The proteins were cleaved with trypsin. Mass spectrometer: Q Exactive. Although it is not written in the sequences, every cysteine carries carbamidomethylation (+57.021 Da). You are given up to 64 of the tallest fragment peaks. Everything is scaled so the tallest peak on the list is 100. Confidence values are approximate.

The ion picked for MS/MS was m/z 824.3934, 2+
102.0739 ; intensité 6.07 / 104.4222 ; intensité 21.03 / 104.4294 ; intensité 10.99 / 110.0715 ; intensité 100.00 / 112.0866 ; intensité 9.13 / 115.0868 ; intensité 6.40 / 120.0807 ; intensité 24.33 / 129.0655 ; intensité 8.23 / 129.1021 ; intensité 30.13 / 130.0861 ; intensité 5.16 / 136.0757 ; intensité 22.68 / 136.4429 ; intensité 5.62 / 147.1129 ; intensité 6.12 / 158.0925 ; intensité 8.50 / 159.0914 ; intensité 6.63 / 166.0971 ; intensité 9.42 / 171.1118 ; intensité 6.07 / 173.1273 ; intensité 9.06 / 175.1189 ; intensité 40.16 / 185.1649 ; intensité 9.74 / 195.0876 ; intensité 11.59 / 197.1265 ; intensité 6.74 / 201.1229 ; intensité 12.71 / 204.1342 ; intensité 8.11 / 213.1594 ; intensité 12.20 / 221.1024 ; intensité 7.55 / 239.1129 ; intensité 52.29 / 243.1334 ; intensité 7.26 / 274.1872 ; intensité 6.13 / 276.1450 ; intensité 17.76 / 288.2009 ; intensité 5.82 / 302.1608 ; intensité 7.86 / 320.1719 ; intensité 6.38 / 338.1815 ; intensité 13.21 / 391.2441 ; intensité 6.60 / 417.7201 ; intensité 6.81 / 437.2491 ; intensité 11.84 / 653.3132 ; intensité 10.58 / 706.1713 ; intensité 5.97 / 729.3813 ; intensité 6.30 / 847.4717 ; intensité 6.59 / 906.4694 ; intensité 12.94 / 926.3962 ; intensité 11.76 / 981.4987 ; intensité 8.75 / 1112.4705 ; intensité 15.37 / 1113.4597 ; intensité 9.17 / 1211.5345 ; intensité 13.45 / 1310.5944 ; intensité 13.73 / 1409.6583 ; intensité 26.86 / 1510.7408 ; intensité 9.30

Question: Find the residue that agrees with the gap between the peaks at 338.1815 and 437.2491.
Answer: It works out to 99.0676, which fits valine (V) (residue mass 99.0684).

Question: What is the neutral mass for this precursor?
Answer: 1646.772 Da; that is (m/z − 1.00728) times 2.

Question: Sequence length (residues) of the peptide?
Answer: The peptide has 15 residues.

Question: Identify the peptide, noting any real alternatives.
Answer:
1. HTVVVADTGDFEAMR, probability 0.99

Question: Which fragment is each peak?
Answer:
110.0715: H immonium
112.0866: R-NH3 immonium
120.0807: F immonium
158.0925: y1-NH3
171.1118: internal VA
173.1273: internal TV-CO
175.1189: y1
201.1229: internal TV
221.1024: b2-H2O
239.1129: b2
320.1719: b3-H2O
338.1815: b3
437.2491: b4
653.3132: y5
926.3962: y8
1112.4705: y10
1211.5345: y11
1310.5944: y12
1409.6583: y13
1510.7408: y14

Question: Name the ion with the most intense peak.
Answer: m/z 110.0715 is labelled H immonium, which refers to the immonium ion of histidine.

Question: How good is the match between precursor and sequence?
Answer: The m/z should be 824.3934 in theory, so the error is 0.0 ppm.

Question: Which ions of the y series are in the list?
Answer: y1, y5, y8, y10, y11, y12, y13 and y14.